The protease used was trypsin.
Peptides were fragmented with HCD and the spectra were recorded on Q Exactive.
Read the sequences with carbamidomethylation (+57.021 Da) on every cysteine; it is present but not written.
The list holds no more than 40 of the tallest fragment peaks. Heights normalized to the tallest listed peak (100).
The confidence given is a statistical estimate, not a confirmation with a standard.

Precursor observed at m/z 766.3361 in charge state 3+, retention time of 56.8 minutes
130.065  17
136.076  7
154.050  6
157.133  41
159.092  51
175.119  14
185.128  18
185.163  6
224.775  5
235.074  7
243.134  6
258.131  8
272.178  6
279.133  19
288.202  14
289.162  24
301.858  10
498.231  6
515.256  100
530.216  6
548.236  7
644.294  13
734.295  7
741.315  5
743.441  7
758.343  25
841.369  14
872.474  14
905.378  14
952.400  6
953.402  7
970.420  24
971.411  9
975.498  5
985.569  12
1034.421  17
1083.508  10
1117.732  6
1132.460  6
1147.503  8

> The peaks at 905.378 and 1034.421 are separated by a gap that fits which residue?
A residue mass of 129.043, that of glutamate (E), matches the observed gap of 129.043.

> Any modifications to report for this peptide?
Yes, modified as follows: oxidation on M5 and oxidation on M12.

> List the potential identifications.
ALESM(ox)WETWLEM(ox)NEPENR
Chance of being right: 0.99
Competing matches: none close

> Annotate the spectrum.
515.256 y4, 159.092 immonium W, 157.133 a2, 758.343 y6, 970.420 y8-CH4SO, 289.162 y2, 185.128 b2, 1034.421 y8, 175.119 y1, 905.378 y7, 644.294 y5, 1083.508 y9-CH4SO, 1147.503 y9, 258.131 y4++, 235.074 int(SM(ox)), 548.236 b5, 243.134 int(LE), 498.231 y4-NH3, 741.315 y6-NH3

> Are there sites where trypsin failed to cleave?
Zero missed sites.

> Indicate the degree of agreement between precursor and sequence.
Computed m/z 766.3332, giving +3.8 ppm error.